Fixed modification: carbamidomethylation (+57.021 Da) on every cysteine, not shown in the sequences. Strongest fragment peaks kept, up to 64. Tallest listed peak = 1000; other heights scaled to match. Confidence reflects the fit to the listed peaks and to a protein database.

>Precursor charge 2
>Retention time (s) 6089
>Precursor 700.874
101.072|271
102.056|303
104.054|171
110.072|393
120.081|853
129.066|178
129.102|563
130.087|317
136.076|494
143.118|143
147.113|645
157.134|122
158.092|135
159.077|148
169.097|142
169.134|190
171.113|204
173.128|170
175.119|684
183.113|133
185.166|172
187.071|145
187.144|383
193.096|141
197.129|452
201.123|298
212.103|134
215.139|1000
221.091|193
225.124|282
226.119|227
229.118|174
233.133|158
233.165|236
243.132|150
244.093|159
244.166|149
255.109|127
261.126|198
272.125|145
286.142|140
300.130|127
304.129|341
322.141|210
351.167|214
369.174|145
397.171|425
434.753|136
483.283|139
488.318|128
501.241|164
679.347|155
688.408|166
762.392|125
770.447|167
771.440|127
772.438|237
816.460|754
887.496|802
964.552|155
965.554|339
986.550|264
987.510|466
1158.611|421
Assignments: 102.06 -> a(1); 158.09 -> y(1)-NH3; 175.12 -> y(1); 215.14 -> a(2); 225.12 -> b(2)-H2O; 243.13 -> b(2); 272.13 -> int. GDV; 286.14 -> int. IGD; 397.17 -> b(4)-H2O; 488.32 -> y(4); 688.41 -> y(6); 816.46 -> y(8); 887.50 -> y(9); 986.55 -> y(10); 1158.61 -> y(12)
Possible peptides:
1) EIGDVAGAAEITVR, confident, 99%
Theoretical neutral mass: 1399.7307 Da; Cleavages seen: 7 of 13; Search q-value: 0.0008; Protein match: Transcription initiation factor IIB (ttb-1, O16991); Residues: 263-276; Protein's organism: Caenorhabditis elegans

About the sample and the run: Species listed for the study: Caenorhabditis elegans and Homo sapiens. Proteolysis was carried out with trypsin. Instrument: Q Exactive HF, HCD.